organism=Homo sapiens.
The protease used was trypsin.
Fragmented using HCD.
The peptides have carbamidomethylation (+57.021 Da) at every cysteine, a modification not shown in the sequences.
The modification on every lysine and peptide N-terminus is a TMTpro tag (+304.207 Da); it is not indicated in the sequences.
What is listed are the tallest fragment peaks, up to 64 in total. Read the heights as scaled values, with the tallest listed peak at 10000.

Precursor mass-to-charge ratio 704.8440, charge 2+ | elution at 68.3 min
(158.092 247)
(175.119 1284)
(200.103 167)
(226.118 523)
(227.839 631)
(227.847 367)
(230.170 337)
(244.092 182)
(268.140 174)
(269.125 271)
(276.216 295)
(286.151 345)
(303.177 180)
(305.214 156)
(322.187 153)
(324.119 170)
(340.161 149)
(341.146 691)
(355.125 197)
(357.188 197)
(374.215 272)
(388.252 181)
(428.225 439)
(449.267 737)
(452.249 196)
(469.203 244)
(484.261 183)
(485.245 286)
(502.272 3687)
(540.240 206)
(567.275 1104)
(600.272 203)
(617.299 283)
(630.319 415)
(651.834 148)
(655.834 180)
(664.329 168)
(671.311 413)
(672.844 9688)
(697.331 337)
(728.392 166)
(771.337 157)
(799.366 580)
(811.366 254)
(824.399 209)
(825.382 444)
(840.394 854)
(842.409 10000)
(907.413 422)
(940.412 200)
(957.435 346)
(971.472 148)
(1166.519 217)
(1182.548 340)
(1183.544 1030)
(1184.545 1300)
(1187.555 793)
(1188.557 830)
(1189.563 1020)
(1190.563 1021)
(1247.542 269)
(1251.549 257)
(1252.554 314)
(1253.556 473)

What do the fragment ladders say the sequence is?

With m/z 704.8440 and charge 2+, the precursor has a neutral mass of 1407.673 Da.

y series, C-terminal end first, starting from the mass of water plus a proton (19.018):
y1 175.119: +156.101 = R
y2 303.177: +128.058 = Q
y3 374.215: +71.038 = A
y4 502.272: +128.057 = Q
y5 617.299: +115.027 = D
y7 842.409: +225.110 = maybe P + Q; order not shown
y8 957.435: +115.026 = D
From the end of the y ladder to the whole peptide (MH+): 451.25 = M(+15.99) with the terminal +304.21

b series | from N-terminus | start H+ (1.007):
b1 452.249: +451.242 = M(+15.99) with the terminal +304.21
b2 567.275: +115.026 = D
b3 664.329: +97.054 = P
b5 907.413: +243.084 = maybe D + Q, or E + N, or G + W; order not shown

Between the cleavages of b 664.329 and y 617.299, by the precursor mass: 128.06 = Q

Peptide matched to the spectrum: M[Oxidation]DPQDQAQR, computed mass 1407.674 Da.

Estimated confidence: 0.99
Peak assignments: 175.12 (y1 +R), 303.18 (y2 +Q), 374.22 (y3 +A), 502.27 (y4 +Q), 617.30 (y5 +D), 842.41 (y7 +PQ), 957.44 (y8 +D), 452.25 (b1 +M[Oxidation]), 567.28 (b2 +D), 664.33 (b3 +P), 907.41 (b5 +QD), 158.09 (y1-NH3), 286.15 (y2-NH3), 357.19 (y3-NH3), 484.26 (y4-H2O), 485.25 (y4-NH3), 600.27 (y5-NH3), 824.40 (y7-H2O), 825.38 (y7-NH3), 940.41 (y8-NH3), 728.39 (b4-CH4SO), 971.47 (b6-CH4SO), 672.84 (parent-CH4SO²⁺), 200.10 (QA internal), 226.12 (PQ internal), 244.09 (QD internal), 341.15 (DPQ internal), 469.20 (PQDQ internal), 540.24 (PQDQA internal), 305.21 (intact tag)